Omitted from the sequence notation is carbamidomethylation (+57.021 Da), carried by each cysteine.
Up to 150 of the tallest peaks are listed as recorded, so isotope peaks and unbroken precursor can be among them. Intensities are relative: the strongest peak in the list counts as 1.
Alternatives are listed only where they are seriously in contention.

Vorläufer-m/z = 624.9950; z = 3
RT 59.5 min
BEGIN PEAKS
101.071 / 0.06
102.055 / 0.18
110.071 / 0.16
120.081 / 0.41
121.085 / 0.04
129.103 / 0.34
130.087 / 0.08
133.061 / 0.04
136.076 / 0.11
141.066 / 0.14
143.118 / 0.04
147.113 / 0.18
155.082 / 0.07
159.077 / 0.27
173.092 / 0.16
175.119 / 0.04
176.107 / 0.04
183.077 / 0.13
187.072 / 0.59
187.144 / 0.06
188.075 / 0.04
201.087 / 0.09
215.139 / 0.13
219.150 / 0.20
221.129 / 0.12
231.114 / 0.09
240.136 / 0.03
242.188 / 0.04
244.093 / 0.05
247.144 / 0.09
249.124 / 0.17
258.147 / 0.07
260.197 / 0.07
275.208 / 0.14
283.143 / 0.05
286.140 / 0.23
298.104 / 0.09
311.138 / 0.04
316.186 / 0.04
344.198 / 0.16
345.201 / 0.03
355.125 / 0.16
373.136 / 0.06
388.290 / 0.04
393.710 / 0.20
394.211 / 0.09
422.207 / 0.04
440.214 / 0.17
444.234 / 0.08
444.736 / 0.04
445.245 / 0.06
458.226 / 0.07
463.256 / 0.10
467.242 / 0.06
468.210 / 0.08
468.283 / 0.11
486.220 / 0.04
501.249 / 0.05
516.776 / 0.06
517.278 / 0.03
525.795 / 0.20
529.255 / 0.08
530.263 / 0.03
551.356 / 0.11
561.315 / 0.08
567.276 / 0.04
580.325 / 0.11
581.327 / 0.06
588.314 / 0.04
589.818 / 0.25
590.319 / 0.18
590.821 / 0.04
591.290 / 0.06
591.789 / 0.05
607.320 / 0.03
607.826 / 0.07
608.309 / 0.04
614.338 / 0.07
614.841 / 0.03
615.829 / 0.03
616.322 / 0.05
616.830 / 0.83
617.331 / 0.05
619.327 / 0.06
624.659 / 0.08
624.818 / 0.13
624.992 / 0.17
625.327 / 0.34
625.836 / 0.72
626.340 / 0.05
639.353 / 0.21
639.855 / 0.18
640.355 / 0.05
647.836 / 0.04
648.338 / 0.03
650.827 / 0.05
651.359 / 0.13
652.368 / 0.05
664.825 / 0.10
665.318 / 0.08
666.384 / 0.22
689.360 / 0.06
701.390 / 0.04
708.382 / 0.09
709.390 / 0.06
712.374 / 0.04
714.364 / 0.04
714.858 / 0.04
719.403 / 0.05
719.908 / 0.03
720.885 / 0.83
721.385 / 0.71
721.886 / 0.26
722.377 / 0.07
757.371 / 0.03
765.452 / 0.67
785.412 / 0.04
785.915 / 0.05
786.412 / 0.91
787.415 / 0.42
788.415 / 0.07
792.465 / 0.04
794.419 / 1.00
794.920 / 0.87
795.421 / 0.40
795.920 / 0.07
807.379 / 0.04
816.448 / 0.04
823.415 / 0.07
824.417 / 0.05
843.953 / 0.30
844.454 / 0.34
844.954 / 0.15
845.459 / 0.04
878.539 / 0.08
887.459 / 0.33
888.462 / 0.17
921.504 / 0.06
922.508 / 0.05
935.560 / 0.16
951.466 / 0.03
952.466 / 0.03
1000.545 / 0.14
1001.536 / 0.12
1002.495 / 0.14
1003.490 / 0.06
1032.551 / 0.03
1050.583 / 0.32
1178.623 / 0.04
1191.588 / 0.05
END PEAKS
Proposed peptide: GEVFYVPRDENLGHLK [good, 90%]
Chemical formula: C85H129N23O25
Calculated monoisotopic mass: 1871.9530 Da
Precursor mass error: +5.4 ppm
Bonds covered: 7 of 15
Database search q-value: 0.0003
Cleavage: one end was not made by the enzyme
Explained peaks: 794.419 -> y13^2+; 794.920 -> y13^2+ iso1; 720.885 -> y12^2+; 721.385 -> y12^2+ iso1; 187.072 -> b2; 120.081 -> F immonium; 795.421 -> y13^2+ iso2; 129.103 -> y1-H2O; 625.327 -> precursor^3+ iso1; 844.454 -> y14^2+ iso1; 843.953 -> y14^2+; 159.077 -> a2; 721.886 -> y12^2+ iso2; 589.818 -> y10^2+; 286.140 -> b3; 639.353 -> y11^2+; 147.113 -> y1; 590.319 -> y10^2+ iso1; 102.055 -> E immonium; 639.855 -> y11^2+ iso1; 624.992 -> precursor^3+; 110.071 -> H immonium; 844.954 -> y14^2+ iso2; 136.076 -> Y immonium; 130.087 -> y1-NH3; 258.147 -> a3; 795.920 -> y13^2+ iso3; 260.197 -> y2; 785.915 -> y13-H2O^2+ iso1; 640.355 -> y11^2+ iso2; 188.075 -> b2 iso1; 121.085 -> F immonium iso1; 1178.623 -> y10; 712.374 -> y12-NH3^2+; 845.459 -> y14^2+ iso3; 590.821 -> y10^2+ iso2; 785.412 -> y13-H2O^2+; 242.188 -> y2-H2O

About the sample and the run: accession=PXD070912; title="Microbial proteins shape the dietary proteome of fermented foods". The sample: material: tempeh; extract: SDS lysate, S-Trap tryptic peptides. Protease used: trypsin. Precursors were fragmented using HCD; instrument: Orbitrap Exploris 480.